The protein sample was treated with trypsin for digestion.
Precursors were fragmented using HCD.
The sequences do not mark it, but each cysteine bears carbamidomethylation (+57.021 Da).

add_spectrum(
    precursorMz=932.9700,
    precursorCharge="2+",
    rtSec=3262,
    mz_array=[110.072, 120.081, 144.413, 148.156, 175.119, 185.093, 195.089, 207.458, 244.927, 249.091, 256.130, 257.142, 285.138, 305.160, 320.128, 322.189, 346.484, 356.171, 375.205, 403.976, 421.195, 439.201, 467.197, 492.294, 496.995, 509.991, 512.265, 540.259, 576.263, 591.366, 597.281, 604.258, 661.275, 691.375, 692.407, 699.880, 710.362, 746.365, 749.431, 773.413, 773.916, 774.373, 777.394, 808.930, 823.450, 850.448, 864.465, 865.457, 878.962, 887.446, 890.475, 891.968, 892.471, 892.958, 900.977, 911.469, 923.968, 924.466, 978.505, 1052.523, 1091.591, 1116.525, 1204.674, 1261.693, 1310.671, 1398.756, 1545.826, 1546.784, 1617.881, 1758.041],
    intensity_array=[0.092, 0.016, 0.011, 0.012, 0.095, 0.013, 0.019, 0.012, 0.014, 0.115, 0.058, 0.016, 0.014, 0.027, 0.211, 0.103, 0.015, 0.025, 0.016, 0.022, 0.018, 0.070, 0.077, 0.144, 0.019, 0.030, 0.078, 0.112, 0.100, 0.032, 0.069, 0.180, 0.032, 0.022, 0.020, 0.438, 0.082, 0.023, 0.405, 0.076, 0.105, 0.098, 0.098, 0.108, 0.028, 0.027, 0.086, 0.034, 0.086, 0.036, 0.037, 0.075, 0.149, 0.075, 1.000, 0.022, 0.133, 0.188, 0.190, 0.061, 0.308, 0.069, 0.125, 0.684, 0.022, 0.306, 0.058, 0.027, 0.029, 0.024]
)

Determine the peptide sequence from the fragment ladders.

The uncharged mass of the precursor at m/z 932.9700 (2+) is 1863.925 Da.

y series, read from the C-terminus, beginning at water plus a proton (19.018):
y1 175.119: +156.101 = R
y2 322.189: +147.070 = F
y4 492.294: +170.105 = a gap that could be A + V, or G + L/I
y5 591.366: +99.072 = V
y6 692.407: +101.041 = T
y7 749.431: +57.024 = G
y8 864.465: +115.034 = D
y9 978.505: +114.040 = N
y10 1091.591: +113.086 = L/I
y11 1204.674: +113.083 = L/I
y12 1261.693: +57.019 = G
y13 1398.756: +137.063 = H
y14 1545.826: +147.070 = F
Beyond the last y ion, up to the whole peptide (MH+): 319.11 = a gap of unknown composition

b series | from N-terminus | start H+ (1.007):
b2 249.091: +248.084 = a gap that could be M(+15.99) + T
b3 320.128: +71.037 = A
b4 467.197: +147.069 = F
b5 604.258: +137.061 = H
b6 661.275: +57.017 = G
b7 774.373: +113.098 = L/I
b8 887.446: +113.073 = L/I
b10 1116.525: +229.079 = a gap that could be D + N

Putting the steps together: (248.084 Da)AFHGLLNDGTV(170.105 Da)FR. This is not a full sequence. I and L are not distinguished.

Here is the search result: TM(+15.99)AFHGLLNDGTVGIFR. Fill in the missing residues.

Gap 248.084 -> TM(+15.99) (248.083)
Gap 170.105 -> GI (170.106)
Its calculated mass is 1863.930 Da, and the precursor gives 1863.925.

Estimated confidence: probable
Annotated peaks: 900.98 = parent-CH4SO^2+, 1261.69 = y12, 699.88 = y13^2+, 749.43 = y7, 1091.59 = y10, 1398.76 = y13, 320.13 = b3, 978.51 = y9, 924.47 = parent-NH3^2+, 604.26 = b5, 492.29 = y4, 923.97 = parent-H2O^2+, 1204.67 = y11, 249.09 = b2, 540.26 = b5-CH4SO, 808.93 = y15^2+, 773.92 = y14^2+ M+1, 322.19 = y2, 576.26 = a5, 774.37 = b7, 175.12 = y1, 110.07 = H immonium, 864.47 = y8, 710.36 = b7-CH4SO, 467.20 = b4, 773.41 = y14^2+, 439.20 = a4, 1116.53 = b10, 597.28 = b6-CH4SO, 1052.52 = b10-CH4SO, 1545.83 = y14, 256.13 = b3-CH4SO, 887.45 = b8, 661.28 = b6, 591.37 = y5, 823.45 = b8-CH4SO, 305.16 = y2-NH3, 356.17 = internal AFH, 746.37 = a7, 691.38 = y13-NH3^2+, 692.41 = y6, 195.09 = internal HG, 257.14 = internal FH-CO, 120.08 = F immonium, 285.14 = internal FH, 185.09 = b2-CH4SO